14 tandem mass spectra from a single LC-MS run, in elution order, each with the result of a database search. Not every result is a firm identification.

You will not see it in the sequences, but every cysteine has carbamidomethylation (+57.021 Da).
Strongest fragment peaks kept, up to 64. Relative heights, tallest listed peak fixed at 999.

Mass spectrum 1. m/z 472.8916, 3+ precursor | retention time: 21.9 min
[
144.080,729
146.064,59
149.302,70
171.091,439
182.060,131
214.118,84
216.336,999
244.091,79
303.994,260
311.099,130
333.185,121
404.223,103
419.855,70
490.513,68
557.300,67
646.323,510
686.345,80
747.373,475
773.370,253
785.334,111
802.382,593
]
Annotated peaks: [(557.30, "y5"), (686.35, "y6"), (773.37, "y7"), (214.12, "b2")]
Match: VNESDVSEVSHSK (confidence 90%)

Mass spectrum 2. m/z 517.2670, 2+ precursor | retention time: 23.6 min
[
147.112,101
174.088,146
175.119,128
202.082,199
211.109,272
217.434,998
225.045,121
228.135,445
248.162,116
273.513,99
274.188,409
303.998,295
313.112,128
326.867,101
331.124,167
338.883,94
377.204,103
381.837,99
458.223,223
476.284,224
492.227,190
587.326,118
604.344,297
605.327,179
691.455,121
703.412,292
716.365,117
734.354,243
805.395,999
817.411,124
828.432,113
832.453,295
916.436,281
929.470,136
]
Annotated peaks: [(175.12, "y1"), (476.28, "y4"), (604.34, "y5"), (703.41, "y6"), (832.45, "y7"), (202.08, "b2"), (331.12, "b3"), (313.11, "b3-H2O"), (174.09, "a2")]
Match: NSEVQSTLR (confidence 99%)

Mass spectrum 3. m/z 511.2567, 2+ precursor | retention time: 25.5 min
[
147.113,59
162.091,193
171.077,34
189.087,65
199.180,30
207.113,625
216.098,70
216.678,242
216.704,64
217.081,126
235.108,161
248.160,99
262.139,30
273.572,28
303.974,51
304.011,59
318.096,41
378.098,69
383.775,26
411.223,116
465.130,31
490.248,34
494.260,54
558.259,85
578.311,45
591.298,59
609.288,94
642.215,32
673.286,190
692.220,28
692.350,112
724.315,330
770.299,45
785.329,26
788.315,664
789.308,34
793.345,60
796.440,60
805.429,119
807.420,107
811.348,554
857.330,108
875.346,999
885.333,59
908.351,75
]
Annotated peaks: [(147.11, "y1"), (262.14, "y2"), (490.25, "y4"), (591.30, "y5"), (692.35, "y6"), (805.43, "y7"), (217.08, "b2"), (189.09, "a2")]
Match: SEITTVEDK (confidence 90%)
Further peaks fit a co-eluting peptide: FSDDM(+15.99)YTK, charge 2, m/z 511.71; its peaks: b2 235.11, y2 248.16, y3 411.22, y4 558.26, y5 673.29, y6 788.32, y7 875.35

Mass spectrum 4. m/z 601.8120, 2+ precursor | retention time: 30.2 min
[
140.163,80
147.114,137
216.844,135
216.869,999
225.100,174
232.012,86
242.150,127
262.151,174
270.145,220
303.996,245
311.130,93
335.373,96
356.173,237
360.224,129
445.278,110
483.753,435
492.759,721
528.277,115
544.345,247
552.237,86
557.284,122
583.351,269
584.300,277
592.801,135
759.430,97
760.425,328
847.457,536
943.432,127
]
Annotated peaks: [(147.11, "y1"), (445.28, "y5"), (544.35, "y6"), (760.43, "y8"), (847.46, "y9"), (492.76, "y10(2+)"), (528.28, "y11(2+)"), (356.17, "b3"), (943.43, "b10"), (483.75, "y10-H2O(2+)"), (592.80, "p-H2O(2+)"), (225.10, "HS internal"), (242.15, "AGL internal")]
Match: FAHSTDVGAGLK (confidence 99%)

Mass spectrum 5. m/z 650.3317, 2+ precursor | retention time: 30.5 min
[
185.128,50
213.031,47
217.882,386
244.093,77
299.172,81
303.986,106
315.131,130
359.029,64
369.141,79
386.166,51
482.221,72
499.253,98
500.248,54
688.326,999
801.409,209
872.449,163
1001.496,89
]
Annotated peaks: [(688.33, "y6"), (801.41, "y7"), (872.45, "y8"), (1001.50, "y9"), (185.13, "b2"), (299.17, "b3"), (499.25, "b5"), (482.22, "b5-NH3"), (244.09, "NE internal"), (315.13, "ANE internal"), (386.17, "ANEA internal")]
Match: IANEAIPASEER (confidence 90%)

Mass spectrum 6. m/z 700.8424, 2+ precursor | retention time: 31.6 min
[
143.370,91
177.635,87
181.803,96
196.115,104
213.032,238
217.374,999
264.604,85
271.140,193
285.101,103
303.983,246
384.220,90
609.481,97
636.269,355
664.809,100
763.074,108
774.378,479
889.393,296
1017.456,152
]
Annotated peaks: [(774.38, "y7"), (889.39, "y8"), (1017.46, "y9"), (271.14, "b3"), (384.22, "b4")]
Match: GVNLQDPDAQSTR (confidence 90%)

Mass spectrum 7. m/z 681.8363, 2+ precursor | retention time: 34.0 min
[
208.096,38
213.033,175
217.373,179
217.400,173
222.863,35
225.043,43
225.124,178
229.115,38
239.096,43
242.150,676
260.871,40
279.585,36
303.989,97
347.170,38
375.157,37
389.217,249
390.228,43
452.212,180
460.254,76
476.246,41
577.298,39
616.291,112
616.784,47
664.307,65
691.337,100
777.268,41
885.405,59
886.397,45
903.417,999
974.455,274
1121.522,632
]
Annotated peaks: [(476.25, "y5"), (577.30, "y6"), (691.34, "y7"), (903.42, "y9"), (452.21, "y9(2+)"), (974.46, "y10"), (1121.52, "y11"), (242.15, "b2"), (389.22, "b3"), (460.25, "b4"), (885.41, "y9-H2O"), (886.40, "y9-NH3"), (616.29, "y12-H2O(2+)"), (616.78, "y12-NH3(2+)"), (225.12, "b2-NH3"), (347.17, "QFA internal")]
Match: IQFAPDNTGSGQK (confidence 99%)

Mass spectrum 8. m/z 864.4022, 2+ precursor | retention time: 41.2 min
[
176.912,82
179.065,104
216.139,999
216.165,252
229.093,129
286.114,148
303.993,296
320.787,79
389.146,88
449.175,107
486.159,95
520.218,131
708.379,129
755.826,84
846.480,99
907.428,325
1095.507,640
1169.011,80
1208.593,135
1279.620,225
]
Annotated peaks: [(907.43, "y7"), (1095.51, "y9"), (1208.59, "y10"), (1279.62, "y11"), (229.09, "b2"), (286.11, "b3"), (449.18, "b4"), (520.22, "b5")]
Match: NNGYAISTPTNEQYR (confidence 90%)

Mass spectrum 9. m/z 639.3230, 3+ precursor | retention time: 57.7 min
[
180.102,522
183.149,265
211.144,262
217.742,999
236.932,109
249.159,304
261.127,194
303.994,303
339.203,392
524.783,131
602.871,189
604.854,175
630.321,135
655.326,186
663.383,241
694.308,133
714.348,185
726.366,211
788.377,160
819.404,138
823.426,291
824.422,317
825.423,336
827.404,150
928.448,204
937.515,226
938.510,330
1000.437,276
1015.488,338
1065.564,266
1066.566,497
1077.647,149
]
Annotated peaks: [(655.33, "y5"), (726.37, "y6"), (827.40, "y7"), (928.45, "y8"), (1015.49, "y9"), (261.13, "b2"), (788.38, "b7"), (819.40, "y15-H2O(2+)")]
Match: IM(+15.99)EVIDAISTTAQSHQR (confidence 90%)

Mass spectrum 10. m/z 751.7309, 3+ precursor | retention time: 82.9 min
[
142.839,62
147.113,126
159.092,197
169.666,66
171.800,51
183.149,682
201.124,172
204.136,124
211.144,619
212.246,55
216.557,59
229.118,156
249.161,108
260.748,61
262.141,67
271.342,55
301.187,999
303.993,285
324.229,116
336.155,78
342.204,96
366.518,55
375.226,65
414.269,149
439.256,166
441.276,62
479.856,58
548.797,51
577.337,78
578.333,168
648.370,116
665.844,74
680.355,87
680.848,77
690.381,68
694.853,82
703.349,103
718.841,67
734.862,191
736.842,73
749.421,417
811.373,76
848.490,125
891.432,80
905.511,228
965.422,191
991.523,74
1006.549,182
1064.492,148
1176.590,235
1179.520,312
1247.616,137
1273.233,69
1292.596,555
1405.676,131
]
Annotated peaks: [(147.11, "y1"), (204.14, "y2"), (301.19, "y3"), (414.27, "y4"), (577.34, "y5"), (648.37, "y6"), (749.42, "y7"), (848.49, "y8"), (905.51, "y9"), (1006.55, "y10"), (229.12, "b2"), (342.20, "b3"), (441.28, "b4"), (578.33, "b5"), (1176.59, "b11"), (1247.62, "b12"), (1405.68, "b14"), (703.35, "b14(2+)"), (680.85, "y14-H2O(2+)"), (665.84, "b13-H2O(2+)"), (201.12, "a2"), (336.16, "TAY internal")]
Match: DLLVHPVTDEGATGVTAYLPGK (confidence 99%)
Further peaks fit a co-eluting peptide: PIIDVENMTDLDK, charge 2, m/z 751.87; its peaks: b2 211.14, y2 262.14, b3 324.23, y3 375.23, b4 439.26, y8 965.42, y9 1064.49, y10 1179.52

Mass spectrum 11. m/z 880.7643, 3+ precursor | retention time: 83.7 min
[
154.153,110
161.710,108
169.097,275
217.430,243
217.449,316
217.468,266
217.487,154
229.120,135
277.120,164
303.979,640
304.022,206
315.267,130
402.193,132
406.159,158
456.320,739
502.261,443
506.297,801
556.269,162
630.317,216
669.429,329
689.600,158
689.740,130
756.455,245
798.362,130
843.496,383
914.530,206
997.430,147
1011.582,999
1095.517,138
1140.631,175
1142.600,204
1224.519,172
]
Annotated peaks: [(456.32, "y4"), (669.43, "y7"), (756.46, "y8"), (843.50, "y9"), (914.53, "y10"), (1011.58, "y11"), (506.30, "y11(2+)"), (1140.63, "y12"), (229.12, "b2"), (1095.52, "b10"), (169.10, "PA internal"), (277.12, "EF internal"), (406.16, "EFE internal")]
Match: VEPYSSTAM(+15.99)IEFEEPASSGGVPVLK (confidence 90%)

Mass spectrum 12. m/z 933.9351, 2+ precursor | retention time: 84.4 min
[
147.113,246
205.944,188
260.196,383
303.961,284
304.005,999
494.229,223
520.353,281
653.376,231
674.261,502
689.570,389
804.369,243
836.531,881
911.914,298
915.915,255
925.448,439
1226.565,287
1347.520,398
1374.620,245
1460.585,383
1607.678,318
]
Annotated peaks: [(147.11, "y1"), (260.20, "y2"), (520.35, "y4"), (1226.57, "y10"), (804.37, "y13(2+)"), (494.23, "b5"), (1347.52, "b12"), (674.26, "b12(2+)"), (1460.59, "b13"), (1607.68, "b14")]
Match: TTGPHFTDEDMDLFLK (confidence 90%)

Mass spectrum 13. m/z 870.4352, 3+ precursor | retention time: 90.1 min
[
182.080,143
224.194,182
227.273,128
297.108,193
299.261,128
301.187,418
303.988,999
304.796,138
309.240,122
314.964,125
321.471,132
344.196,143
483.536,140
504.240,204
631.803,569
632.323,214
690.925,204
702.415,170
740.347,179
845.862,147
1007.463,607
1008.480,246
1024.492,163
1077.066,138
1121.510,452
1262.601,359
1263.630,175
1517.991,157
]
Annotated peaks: [(301.19, "y3"), (1007.46, "y9"), (504.24, "y9(2+)"), (1121.51, "y10"), (344.20, "b3"), (1262.60, "b12")]
Match: FPVIAVM(+15.99)STGNELLNPEDDLHPGK (confidence 60%)

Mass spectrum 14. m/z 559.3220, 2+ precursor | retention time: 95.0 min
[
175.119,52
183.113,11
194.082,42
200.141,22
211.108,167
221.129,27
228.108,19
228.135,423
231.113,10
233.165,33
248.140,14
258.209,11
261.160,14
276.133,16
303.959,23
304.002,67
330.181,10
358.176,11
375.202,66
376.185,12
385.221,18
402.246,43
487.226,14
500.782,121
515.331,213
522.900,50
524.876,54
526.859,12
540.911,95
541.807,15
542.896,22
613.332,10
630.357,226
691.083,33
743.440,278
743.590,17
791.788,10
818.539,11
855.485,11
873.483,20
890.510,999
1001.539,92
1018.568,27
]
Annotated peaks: [(175.12, "y1"), (402.25, "y3"), (515.33, "y4"), (630.36, "y5"), (743.44, "y6"), (890.51, "y7"), (1018.57, "y8"), (228.14, "b2"), (375.20, "b3"), (385.22, "y3-NH3"), (613.33, "y5-NH3"), (873.48, "y7-NH3"), (1001.54, "y8-NH3"), (500.78, "y8-H2O(2+)"), (211.11, "b2-NH3"), (358.18, "b3-NH3"), (200.14, "a2"), (233.17, "FL-CO internal"), (248.14, "QF-CO internal"), (261.16, "FL internal"), (276.13, "QF internal"), (376.19, "FLD internal")]
Match: VQFLDLNLR (confidence 99%)

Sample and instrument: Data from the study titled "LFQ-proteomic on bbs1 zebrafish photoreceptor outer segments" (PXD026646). Source species: Danio rerio. The sample: material: photoreceptor outer segments (retina); genotype: wild type sibling; time: adult, 5 months; extract: sucrose gradient enriched outer segments. The proteins underwent trypsin digestion. Spectra were recorded on Q Exactive HF using HCD fragmentation.